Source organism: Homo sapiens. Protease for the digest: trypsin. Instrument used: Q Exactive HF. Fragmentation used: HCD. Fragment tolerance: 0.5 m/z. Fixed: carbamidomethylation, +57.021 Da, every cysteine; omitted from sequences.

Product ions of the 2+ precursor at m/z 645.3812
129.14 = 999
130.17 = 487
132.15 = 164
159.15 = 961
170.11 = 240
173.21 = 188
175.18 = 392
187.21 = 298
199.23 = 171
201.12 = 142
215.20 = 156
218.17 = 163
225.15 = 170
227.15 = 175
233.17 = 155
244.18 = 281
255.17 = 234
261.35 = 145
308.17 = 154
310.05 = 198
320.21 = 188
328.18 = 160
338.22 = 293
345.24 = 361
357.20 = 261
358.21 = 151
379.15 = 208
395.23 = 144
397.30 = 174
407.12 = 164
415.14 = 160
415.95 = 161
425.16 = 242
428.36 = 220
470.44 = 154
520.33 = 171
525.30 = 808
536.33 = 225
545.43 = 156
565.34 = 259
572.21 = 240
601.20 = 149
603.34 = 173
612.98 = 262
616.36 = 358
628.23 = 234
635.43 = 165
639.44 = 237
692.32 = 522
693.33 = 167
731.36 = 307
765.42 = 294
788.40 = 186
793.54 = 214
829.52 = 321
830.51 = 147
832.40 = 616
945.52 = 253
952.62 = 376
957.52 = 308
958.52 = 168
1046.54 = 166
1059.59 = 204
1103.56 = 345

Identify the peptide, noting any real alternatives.
SLHSIINPPIAK
Confidence: high

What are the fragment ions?
| m/z | ion |
|---|---|
| 218.17 | y2 |
| 428.36 | y4 |
| 525.30 | y5 |
| 639.44 | y6 |
| 952.62 | y9 |
| 545.43 | y10^2 |
| 201.12 | b2 |
| 338.22 | b3 |
| 425.16 | b4 |
| 765.42 | b7 |
| 129.14 | y1-H2O |
| 320.21 | b3-H2O |
| 407.12 | b4-H2O |
| 520.33 | b5-H2O |
| 173.21 | a2 |
| 397.30 | a4 |